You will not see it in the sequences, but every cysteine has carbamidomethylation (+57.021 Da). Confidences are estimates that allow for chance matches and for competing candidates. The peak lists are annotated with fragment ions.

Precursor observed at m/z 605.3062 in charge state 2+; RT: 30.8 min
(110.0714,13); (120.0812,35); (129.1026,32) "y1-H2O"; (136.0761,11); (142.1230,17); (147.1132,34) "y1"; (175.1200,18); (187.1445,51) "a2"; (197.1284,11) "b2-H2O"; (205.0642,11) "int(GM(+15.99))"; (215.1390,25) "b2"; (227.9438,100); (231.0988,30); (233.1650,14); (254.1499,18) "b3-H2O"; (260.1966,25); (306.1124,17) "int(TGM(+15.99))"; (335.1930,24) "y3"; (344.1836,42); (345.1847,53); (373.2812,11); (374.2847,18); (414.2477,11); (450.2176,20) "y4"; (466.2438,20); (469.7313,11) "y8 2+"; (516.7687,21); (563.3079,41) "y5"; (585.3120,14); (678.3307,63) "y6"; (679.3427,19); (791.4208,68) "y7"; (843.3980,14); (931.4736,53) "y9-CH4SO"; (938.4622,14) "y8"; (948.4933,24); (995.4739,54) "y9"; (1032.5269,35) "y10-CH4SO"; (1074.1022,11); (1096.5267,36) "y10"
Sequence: ITGM(+15.99)IDLDTSK - very high, 99%
Mods: oxidation on M4
Monoisotopic mass: 1208.5959 Da
Error: +1.6 ppm
Explained intensity: 54%
Cleavages seen: 9 of 10
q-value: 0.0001

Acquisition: The study's record names Mus musculus and Heterocephalus glaber. Conditions of this sample: extract: in-gel tryptic digest. Peptides were produced with trypsin as the protease. The instrument was Orbitrap Exploris 480, and the fragmentation method was HCD.